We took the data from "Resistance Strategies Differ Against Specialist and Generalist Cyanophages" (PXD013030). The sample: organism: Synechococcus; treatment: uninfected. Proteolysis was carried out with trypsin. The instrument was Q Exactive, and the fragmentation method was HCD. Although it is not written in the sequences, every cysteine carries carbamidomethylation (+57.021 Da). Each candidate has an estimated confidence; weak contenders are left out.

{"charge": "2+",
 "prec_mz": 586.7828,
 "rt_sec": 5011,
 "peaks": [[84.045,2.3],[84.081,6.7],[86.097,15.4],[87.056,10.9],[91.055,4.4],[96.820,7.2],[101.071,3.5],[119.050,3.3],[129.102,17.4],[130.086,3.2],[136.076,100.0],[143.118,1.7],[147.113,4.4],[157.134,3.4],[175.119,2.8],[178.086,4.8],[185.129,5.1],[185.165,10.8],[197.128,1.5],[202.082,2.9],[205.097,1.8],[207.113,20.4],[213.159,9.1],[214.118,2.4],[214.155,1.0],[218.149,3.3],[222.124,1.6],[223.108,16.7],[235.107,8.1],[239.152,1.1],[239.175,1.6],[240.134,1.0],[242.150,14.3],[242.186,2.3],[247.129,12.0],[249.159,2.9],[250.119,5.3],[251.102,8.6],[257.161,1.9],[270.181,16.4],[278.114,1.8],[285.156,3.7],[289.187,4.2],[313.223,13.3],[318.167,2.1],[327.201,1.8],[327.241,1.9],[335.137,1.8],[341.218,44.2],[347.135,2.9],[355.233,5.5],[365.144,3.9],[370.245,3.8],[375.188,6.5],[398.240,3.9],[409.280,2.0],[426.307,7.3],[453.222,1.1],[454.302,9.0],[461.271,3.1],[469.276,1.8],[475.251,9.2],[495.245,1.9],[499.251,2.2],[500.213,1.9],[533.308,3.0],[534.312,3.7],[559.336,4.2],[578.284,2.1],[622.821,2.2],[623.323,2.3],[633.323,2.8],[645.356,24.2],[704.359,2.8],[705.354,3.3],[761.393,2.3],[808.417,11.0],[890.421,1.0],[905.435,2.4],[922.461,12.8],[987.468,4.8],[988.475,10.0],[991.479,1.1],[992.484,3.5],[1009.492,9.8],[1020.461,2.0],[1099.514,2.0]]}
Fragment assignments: y1 +K (147.113); y2 +A (218.149); y3 +A (289.187); y5 +GE (475.251); y7 +GL (645.356); y8 +Y (808.417); y9 +N (922.461); y10 +S (1009.492); b2 +YS (251.102); b3 +N (365.144); y1-H2O (129.102); y1-NH3 (130.086); y9-NH3 (905.435); y9-NH3++ (453.222); y10-H2O (991.479); b3-H2O (347.135); a2 (223.108); int NYG (335.137); Imm-E-H2O (84.045); Imm-K-NH3 (84.081); Imm-L/I (86.097); Imm-N (87.056); Imm-Y (136.076)
Peptide: YSNYGLGEAAK
Estimated probability: 99%
Molecular formula: C52H77N13O18 | Theoretical neutral mass: 1171.5510 Da | Intensity explained: 46% | Backbone bonds with an ion: 8 of 10 | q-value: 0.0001 | Residues the ladder does not order: G5-L6, G7-E8
Probable second peptide in the scan: YAYLKQPGEAGDSQVK, 3+, precursor 585.30. Ions: b2 (235.107); y4 (461.271); y6 (633.323); y7 (704.359); y9 (890.421); y10 (987.468)